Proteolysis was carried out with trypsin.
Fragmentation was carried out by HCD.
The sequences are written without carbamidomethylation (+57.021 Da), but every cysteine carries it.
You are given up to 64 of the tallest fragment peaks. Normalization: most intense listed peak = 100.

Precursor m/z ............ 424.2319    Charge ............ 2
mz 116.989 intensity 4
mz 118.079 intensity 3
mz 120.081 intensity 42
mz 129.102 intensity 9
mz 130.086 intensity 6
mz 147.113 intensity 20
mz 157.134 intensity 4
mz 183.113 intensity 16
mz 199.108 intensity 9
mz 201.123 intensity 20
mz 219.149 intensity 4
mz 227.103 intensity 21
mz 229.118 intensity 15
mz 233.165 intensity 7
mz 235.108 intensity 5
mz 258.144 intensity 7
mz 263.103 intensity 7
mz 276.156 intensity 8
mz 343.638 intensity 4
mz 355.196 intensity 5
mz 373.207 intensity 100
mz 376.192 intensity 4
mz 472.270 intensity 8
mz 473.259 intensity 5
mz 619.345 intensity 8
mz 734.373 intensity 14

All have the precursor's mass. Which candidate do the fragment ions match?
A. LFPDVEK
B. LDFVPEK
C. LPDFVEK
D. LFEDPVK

B = LDFVPEK.

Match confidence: very strong, 99%
Identified fragments:
147.113: y1
276.156: y2
373.207: y3
619.345: y5
734.373: y6
229.118: b2
129.102: y1-H2O
130.086: y1-NH3
258.144: y2-H2O
355.196: y3-H2O
201.123: a2
199.108: int PE-CO
227.103: int PE
235.108: int DF-CO
263.103: int DF
120.081: immonium F